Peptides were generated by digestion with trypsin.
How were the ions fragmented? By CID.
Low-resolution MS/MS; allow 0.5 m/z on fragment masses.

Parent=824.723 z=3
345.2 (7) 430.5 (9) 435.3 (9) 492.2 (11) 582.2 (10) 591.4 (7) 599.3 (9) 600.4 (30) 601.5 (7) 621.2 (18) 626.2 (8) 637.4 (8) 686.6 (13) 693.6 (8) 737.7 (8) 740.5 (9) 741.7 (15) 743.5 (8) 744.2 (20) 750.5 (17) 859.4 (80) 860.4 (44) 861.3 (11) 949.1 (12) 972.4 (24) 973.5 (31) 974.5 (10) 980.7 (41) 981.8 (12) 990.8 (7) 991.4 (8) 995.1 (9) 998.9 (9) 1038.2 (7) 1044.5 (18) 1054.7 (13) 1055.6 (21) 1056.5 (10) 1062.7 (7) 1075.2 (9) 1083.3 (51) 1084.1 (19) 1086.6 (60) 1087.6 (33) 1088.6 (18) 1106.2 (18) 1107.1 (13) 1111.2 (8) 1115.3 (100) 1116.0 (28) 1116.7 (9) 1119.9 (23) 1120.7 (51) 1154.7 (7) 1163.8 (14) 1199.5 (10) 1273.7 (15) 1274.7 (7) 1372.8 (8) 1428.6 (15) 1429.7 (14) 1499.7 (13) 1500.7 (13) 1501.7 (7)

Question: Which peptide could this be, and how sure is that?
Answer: DKGPDTM(+15.99)VIAGGDLNITHEEESK - 99%

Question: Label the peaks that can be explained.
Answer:
mz,ion
345.2,y3-H2O
430.5,y7 2+ or b8 2+
492.2,y4
600.4,y10 2+
621.2,y5
637.4,b13 2+
686.6,y12 2+
750.5,y14 2+
859.4,y7
972.4,y8
973.5,b9
974.5,b9 M+1
980.7,y18 2+
991.4,b19 2+
1038.2,y19 2+
1044.5,b10
1055.6,b20 2+
1086.6,y9 or y20 2+
1106.2,y21-H2O 2+
1111.2,b21-H2O 2+
1115.3,y21 2+
1119.9,b21 2+
1154.7,b22-H2O 2+
1163.8,b22 2+
1199.5,y10
1273.7,b13
1274.7,b13 M+1
1428.6,y13
1429.7,y13 M+1
1499.7,y14
1500.7,b15
1501.7,b15 M+1

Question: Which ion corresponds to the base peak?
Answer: m/z 1115.3 is identified as y21 2+, representing the last 21 residues (GPDTMVIAGGDLNITHEEESK), charge 2+.

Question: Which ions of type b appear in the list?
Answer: b9, b10, b13, b15, b19, b20, b21 and b22.

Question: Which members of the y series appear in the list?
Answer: y4, y5, y7, y8, y10, y12, y13, y14, y18, y19 and y21.

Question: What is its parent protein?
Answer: Endonuclease/exonuclease/phosphatase domain-containing protein (B9G79_07425, A0A1Z3N7I2, Bdellovibrio bacteriovorus), residues 245 to 267.